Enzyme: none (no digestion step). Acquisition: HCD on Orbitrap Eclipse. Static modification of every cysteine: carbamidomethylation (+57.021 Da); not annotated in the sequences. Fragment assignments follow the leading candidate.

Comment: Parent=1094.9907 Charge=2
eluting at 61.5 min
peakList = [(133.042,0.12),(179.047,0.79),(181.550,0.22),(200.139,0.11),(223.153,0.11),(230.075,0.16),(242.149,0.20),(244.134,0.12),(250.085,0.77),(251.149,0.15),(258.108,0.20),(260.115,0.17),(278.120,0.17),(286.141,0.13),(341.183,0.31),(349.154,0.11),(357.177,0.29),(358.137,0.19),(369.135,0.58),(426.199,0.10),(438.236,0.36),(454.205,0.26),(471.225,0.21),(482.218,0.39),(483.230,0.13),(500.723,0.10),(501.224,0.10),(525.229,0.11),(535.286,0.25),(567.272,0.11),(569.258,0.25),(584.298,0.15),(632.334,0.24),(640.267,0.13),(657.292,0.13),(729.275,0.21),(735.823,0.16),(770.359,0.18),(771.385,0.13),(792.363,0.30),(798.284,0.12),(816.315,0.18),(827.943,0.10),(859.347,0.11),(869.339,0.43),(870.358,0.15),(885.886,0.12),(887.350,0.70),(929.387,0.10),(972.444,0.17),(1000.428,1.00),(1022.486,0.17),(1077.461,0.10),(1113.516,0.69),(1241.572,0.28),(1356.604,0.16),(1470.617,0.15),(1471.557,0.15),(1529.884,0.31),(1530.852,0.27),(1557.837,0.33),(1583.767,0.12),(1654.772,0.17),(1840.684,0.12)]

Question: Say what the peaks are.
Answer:
* 133.042 = imm. C(cam)
* 179.047 = y1
* 223.153 = HL-CO internal
* 230.075 = DN internal
* 242.149 = LQ internal
* 250.085 = y2
* 251.149 = HL internal
* 258.108 = ADA internal
* 286.141 = DAV internal
* 349.154 = y3
* 357.177 = LQD internal
* 358.137 = QDN internal
* 369.135 = b3
* 482.218 = b4
* 569.258 = b5
* 729.275 = b6
* 735.823 = b13^2+
* 792.363 = b14^2+
* 816.315 = b7
* 869.339 = b8-H2O
* 887.350 = b8
* 972.444 = a9
* 1000.428 = b9
* 1113.516 = b10
* 1241.572 = b11
* 1356.604 = b12
* 1654.772 = b15

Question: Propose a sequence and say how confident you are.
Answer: {"ACHLSCSALLQDNIADAVAC": 0.99}